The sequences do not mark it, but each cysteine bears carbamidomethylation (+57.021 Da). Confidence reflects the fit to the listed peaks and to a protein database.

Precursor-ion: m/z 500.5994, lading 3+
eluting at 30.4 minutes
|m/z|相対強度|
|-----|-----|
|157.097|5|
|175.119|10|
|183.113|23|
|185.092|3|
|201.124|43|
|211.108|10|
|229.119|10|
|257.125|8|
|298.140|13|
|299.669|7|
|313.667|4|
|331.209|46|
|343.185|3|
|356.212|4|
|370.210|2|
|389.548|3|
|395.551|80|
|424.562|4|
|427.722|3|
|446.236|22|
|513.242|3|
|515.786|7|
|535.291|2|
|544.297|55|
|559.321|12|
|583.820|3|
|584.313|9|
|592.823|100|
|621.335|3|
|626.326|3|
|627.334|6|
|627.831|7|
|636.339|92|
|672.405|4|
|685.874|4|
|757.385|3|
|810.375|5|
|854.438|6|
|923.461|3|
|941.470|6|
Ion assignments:
175.12 → y1 +R
331.21 → y3 +GV
446.24 → y4 +D
559.32 → y5 +L
672.41 → y6 +I
515.79 → y9++ +SRD
544.30 → y10++ +G
592.82 → y11++ +P
395.55 → y11+++
636.34 → y12++ +S
424.56 → y12+++
685.87 → y13++ +V
229.12 → b2 +EV
941.47 → b9
535.29 → y10-H2O++
583.82 → y11-H2O++
584.31 → y11-NH3++
627.33 → y12-H2O++
627.83 → y12-NH3++
211.11 → b2-H2O
298.14 → b3-H2O
810.38 → b8-H2O
923.46 → b9-H2O
201.12 → a2
157.10 → internal GV
185.09 → internal SP
513.24 → internal PGSRD
626.33 → internal PGSRDI
Ranked matches:
#1 EVSPGSRDILDGVR [99%]
PTMs: none | Monoisotopic mass: 1498.7740 Da | Bond coverage: 10 of 13 | Measured neutral mass: 1498.776 Da | Residues the ladder does not order: S6-D8, G12-V13

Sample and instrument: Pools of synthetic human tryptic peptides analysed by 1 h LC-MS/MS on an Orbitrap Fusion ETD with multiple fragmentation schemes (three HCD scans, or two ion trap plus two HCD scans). Conditions of this sample: run type: standard. Ion dissociation was performed by HCD. These are synthetic peptides, not a digest.